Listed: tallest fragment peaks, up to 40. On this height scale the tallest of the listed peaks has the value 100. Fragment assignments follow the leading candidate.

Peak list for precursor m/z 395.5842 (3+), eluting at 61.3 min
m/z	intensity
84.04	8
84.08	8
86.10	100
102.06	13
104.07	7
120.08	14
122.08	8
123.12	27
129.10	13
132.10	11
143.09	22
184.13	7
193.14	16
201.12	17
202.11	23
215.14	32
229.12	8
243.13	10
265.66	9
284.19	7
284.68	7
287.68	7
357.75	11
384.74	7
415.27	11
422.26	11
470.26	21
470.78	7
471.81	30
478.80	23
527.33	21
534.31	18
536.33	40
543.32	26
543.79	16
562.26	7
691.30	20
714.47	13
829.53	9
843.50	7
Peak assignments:
* 132.10 = y1 +L
* 357.75 = y6++
* 829.53 = y7 +D
* 415.27 = y7++
* 471.81 = y8++ +L
* 536.33 = y9++ +E
* 243.13 = b2 +IE
* 527.33 = b9++
* 215.14 = a2
* 201.12 = int. LD-CO
* 229.12 = int. LD
* 84.04 = Imm-E-H2O
* 84.08 = Imm-K-NH3
* 86.10 = Imm-L/I
* 102.06 = Imm-E
Rank 1: IELDGKRIKL
Confidence in the match: 99%
Modified residues: none | Monoisotopic mass: 1183.7289 Da | Explained intensity: 49% | Bonds covered: 5 of 9 | Source protein: Ras-related protein Rab-8A (RAB8A, P61006) | Protein positions: 50-59 | Species: Homo sapiens | Observed mass: 1183.731 Da | Residues whose order the peaks leave open: G5-K9

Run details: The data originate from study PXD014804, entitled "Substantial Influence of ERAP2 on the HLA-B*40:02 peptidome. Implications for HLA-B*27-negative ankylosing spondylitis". Taxonomy: Homo sapiens. The study asks how the aminopeptidase ERAP2 shapes the peptide repertoire presented by HLA-B*40:02, an MHC class I allele linked to ankylosing spondylitis. HLA-B*40:02-bound peptides from wild-type and CRISPR ERAP2-knockout C1R-B*40:02 transfectant cells were compared by label-free quantitative LC-MS/MS, with three independent preparations per cell line. No protease digestion was performed before the peptides were measured. The mass spectrometer used was Q Exactive, with HCD as the fragmentation method.